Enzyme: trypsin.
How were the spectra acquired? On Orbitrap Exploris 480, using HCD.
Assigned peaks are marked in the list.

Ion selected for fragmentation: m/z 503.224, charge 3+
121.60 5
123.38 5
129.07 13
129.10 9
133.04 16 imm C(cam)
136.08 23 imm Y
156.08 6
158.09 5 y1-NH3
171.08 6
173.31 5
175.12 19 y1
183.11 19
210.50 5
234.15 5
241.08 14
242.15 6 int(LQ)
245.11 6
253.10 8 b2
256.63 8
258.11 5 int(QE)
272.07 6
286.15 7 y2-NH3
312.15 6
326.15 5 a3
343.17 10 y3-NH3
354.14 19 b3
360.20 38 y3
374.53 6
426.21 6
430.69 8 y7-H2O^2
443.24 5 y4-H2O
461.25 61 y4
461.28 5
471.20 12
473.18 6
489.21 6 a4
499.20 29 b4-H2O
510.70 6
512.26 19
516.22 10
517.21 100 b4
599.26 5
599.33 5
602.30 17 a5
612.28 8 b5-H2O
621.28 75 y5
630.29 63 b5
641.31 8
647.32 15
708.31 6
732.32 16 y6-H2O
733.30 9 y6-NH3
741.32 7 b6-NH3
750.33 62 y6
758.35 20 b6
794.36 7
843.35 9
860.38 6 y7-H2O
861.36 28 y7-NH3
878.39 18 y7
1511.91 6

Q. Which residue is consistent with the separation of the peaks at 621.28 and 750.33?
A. A gap of 129.05 fits glutamate (E), residue mass 129.04.

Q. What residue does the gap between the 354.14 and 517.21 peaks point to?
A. Gap: 163.07 | Match: tyrosine (Y) | Residue mass: 163.06

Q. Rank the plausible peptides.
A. HN(+0.98)TYLQEC(+57.02)TGQR [98%]